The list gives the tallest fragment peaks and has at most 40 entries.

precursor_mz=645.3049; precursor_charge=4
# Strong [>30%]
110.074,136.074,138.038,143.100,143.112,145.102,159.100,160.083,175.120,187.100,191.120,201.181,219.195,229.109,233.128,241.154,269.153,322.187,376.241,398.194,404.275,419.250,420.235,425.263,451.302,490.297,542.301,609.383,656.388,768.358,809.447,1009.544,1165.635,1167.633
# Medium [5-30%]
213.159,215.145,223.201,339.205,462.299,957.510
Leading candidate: (+304.21)-NAYDENADTISAAEAELAHLR (probable, 90%)
Modified residues: an iTRAQ 8-plex tag on the N-terminus; Molecular formula: C102[13C]7H172N31[15N]O40; Calculated mass: 2577.2614 Da; Mass error: -27.5 ppm; Share of listed intensity explained: 35%; Bonds covered: 8 of 20; Residues the ladder does not order: Y3-I10, S11-A12, A13-E14, A15-E16, L17-A18, H19-L20
Assigned peaks:
1167.633 y11
110.074 immonium H
419.250 b1
136.074 immonium Y
490.297 b2
1009.544 y9
322.187 int. LAH
175.120 y1
809.447 y7
425.263 y3
609.383 y5
462.299 a2

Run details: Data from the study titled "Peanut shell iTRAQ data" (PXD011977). The biological source of the sample is Arachis hypogaea. Experimental condition: run type: fraction series; material: shell; extract: high-pH reversed-phase peptide fraction; itraq channels: mixed treatment conditions. Cleavage enzyme: trypsin. Source instrument: TripleTOF 5600.